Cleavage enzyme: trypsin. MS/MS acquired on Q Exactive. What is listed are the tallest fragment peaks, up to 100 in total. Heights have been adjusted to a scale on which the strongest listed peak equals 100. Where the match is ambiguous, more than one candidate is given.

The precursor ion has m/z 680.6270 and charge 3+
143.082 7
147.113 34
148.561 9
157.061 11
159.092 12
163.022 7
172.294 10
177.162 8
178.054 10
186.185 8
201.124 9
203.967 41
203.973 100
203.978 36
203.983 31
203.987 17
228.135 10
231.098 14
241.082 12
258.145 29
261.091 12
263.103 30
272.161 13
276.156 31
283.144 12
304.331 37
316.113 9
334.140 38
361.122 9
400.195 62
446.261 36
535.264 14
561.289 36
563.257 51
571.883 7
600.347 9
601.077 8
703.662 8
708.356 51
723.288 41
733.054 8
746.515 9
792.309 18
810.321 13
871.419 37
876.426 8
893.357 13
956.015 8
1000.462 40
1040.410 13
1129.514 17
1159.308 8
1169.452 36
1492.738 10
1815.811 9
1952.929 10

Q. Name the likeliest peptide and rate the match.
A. RDQYC[+57.0215]STEEYFDAVEK [0.99]

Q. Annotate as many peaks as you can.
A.
* 147.11 = y1
* 231.10 = TE internal
* 258.15 = y2-H2O
* 263.10 = FD internal
* 276.16 = y2
* 334.14 = FDA internal
* 400.20 = b3
* 446.26 = y4
* 535.26 = a4
* 561.29 = y5
* 563.26 = b4
* 708.36 = y6
* 723.29 = b5
* 792.31 = b6-H2O
* 810.32 = b6
* 871.42 = y7
* 893.36 = b7-H2O
* 1000.46 = y8
* 1040.41 = b8
* 1129.51 = y9
* 1169.45 = b9

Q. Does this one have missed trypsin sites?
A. 1 skipped, after R1.

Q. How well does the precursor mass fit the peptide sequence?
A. m/z (calc) = 680.6266; error = +0.7 ppm.

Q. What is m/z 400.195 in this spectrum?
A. m/z 400.195 is b3: the first 3 residues (RDQ), charge 1+.

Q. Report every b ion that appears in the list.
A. b3, b4, b5, b6, b8 and b9.